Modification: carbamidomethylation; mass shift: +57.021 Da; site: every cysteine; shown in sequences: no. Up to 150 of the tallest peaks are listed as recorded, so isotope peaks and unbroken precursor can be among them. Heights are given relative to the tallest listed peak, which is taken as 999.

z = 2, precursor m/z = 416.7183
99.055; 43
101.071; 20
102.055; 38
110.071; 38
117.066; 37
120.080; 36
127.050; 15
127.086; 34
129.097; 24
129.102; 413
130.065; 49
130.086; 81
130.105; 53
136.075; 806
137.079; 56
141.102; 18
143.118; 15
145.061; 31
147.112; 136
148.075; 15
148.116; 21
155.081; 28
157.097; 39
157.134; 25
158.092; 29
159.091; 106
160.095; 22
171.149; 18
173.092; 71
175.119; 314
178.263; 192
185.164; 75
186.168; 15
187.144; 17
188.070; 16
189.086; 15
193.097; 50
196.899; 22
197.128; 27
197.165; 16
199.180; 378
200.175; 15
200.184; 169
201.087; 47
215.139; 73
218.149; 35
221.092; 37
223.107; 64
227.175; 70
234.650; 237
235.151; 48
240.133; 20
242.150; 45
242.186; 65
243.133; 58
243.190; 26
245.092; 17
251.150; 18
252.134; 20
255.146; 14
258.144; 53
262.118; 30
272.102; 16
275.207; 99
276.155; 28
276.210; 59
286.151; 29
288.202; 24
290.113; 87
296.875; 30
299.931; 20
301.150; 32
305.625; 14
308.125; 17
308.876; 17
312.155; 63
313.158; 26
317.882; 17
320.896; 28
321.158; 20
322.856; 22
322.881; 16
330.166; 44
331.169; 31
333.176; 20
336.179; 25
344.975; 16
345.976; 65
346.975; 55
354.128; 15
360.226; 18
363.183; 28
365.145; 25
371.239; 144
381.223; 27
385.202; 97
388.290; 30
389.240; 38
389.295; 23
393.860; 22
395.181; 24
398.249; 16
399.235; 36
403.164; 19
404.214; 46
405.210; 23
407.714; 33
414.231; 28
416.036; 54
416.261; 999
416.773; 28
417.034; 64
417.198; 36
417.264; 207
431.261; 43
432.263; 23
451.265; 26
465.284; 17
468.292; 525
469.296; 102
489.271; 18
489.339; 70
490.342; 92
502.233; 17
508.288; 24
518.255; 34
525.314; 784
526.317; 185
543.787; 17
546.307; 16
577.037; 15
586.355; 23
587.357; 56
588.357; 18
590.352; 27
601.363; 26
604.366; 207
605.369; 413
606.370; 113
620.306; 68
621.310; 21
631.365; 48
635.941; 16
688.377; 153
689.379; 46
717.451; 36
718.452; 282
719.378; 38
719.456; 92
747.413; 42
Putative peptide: GSYGPPVR - 99%
Modified residues: none
Calculated monoisotopic mass: 831.4239 Da
Mass error: -2.2 ppm
Intensity explained: 33%
Bond coverage: 5 of 7
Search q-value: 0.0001
Source protein: Rabphilin-3A (RPH3A, A0A096MUB6)
Residues: 227-234
Precursor neutral mass: 831.422 Da
Stretches of unproven order: G1-S2, P6-V7
Peak annotations: 175.119 y_1; 371.239 y_3; 468.292 y_4; 234.650 y_4²⁺; 525.314 y_5; 688.377 y_6; 145.061 b_2; 308.125 b_3; 365.145 b_4; 158.092 y_1-NH3; 451.265 y_4-NH3; 508.288 y_5-NH3; 336.179 y_6-NH3²⁺; 127.050 b_2-H2O; 290.113 b_3-H2O; 117.066 a_2; 407.714 parent-H2O²⁺; 252.134 int(GPP); 136.075 imm Y; 137.079 imm Y 13C; 235.151 y_4²⁺ 13C; 469.296 y_4 13C; 526.317 y_5 13C; 689.379 y_6 13C
Another precursor seems to contribute: KGDLQWNAGEK, 3+, precursor 415.88. Ions: 147.112 y_1; 276.155 y_2; 301.150 b_3; 333.176 y_3; 404.214 y_4; 414.231 b_4; 518.255 y_5

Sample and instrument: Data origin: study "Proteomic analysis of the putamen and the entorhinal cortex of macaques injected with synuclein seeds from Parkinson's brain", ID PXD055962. Sample conditions: organism: Papio (baboon). Protease for the digest: trypsin. The spectra come from Orbitrap Fusion Lumos, and fragmentation was by HCD.